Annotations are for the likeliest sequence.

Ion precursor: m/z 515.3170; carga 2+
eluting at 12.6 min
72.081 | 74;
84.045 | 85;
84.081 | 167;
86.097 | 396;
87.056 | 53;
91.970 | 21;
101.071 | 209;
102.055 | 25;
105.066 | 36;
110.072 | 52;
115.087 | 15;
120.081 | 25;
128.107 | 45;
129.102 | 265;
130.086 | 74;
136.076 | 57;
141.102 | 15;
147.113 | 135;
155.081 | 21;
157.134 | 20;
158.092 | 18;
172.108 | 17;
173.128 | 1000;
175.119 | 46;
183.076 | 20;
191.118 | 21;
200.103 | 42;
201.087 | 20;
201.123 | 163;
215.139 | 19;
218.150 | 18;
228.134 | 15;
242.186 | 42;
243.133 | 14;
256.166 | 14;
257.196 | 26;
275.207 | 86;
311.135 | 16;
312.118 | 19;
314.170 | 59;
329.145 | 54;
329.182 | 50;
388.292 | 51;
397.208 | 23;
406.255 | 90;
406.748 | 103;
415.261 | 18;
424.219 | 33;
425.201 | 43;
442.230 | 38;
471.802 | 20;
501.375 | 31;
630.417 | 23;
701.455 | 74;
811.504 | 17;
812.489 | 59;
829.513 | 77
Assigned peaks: nothing assigned
Rank 1: unassigned
Precursor neutral mass: 1028.619 Da

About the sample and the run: Cleaved with trypsin. Tandem mass spectra were obtained on Q Exactive by means of HCD fragmentation.